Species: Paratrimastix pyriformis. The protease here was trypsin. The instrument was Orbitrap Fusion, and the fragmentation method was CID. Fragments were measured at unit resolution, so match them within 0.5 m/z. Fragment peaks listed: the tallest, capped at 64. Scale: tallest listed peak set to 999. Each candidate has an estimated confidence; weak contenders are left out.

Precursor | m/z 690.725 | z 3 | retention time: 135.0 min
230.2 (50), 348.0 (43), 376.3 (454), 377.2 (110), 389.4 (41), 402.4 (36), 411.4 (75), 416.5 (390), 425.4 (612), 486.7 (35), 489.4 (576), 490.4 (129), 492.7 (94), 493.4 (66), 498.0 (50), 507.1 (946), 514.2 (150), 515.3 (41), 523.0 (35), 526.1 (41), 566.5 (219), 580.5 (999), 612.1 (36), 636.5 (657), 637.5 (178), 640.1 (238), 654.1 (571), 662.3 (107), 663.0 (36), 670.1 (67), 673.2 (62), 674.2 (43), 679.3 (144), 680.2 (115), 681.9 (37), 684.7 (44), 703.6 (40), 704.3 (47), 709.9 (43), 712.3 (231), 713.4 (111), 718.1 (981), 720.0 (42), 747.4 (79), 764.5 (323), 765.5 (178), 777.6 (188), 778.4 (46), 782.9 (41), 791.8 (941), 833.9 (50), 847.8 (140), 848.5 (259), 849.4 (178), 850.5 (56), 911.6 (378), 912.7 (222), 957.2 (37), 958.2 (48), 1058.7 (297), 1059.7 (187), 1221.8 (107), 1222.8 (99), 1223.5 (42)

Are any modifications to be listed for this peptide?
Yes. Present: a TMT 6/10/11-plex tag on the N-terminus and a TMT 6/10/11-plex tag on K13.

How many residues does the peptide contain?
Its length is 13 residues.

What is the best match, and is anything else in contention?
[TMT6plex]-GLNPTHYFFQFLK[TMT6plex]
Match probability: 99%
Alternative assignments: -

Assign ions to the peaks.
376.3 y1, 377.2 y1 13C, 416.5 b6-H2O++, 425.4 b6++, 489.4 y2, 490.4 y2 13C, 507.1 b7++, 514.2 b3, 515.3 b3 13C, 580.5 b8++, 636.5 y3, 637.5 y3 13C, 654.1 b9++, 712.3 b5, 713.4 b5 13C, 718.1 b10++, 747.4 y4-NH3, 764.5 y4, 765.5 y4 13C, 791.8 b11++, 847.8 b12++, 911.6 y5, 912.7 y5 13C, 1058.7 y6, 1059.7 y6 13C, 1221.8 y7, 1222.8 y7 13C